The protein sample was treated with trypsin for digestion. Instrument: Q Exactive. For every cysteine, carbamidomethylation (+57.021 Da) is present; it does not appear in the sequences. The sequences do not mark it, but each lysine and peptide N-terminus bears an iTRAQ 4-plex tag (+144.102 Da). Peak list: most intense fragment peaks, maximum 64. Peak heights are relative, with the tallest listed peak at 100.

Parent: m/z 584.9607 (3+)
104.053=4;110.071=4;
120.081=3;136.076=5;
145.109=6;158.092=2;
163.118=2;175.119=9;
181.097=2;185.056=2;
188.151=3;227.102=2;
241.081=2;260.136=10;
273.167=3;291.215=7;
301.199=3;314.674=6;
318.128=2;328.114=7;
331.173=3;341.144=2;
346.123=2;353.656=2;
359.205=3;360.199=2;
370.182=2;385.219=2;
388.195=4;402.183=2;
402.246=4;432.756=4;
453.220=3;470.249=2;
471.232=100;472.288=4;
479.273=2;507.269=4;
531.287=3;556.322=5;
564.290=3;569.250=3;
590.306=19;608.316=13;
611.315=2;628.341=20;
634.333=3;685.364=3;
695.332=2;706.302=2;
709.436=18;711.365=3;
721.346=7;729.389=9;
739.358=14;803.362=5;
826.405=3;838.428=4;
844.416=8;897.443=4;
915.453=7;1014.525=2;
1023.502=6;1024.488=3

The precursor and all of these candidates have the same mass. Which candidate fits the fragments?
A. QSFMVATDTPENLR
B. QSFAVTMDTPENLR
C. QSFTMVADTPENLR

C

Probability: 0.99
Fragment annotation:
ion	m/z
imm M	104.053
imm F	120.081
cleaved tag	145.109
y1-NH3	158.092
y1	175.119
internal PE	227.102
b1	273.167
y5++	314.674
internal PEN	341.144
b2	360.199
y3-NH3	385.219
y3	402.246
a3	479.273
b3	507.269
y4	531.287
b4-H2O	590.306
b4	608.316
y5-NH3	611.315
y5	628.341
a5	711.365
b5-H2O	721.346
y6	729.389
b5	739.358
y7-H2O	826.405
b6	838.428
y7	844.416
y8-H2O	897.443
y8	915.453
y9	1014.525
b8	1024.488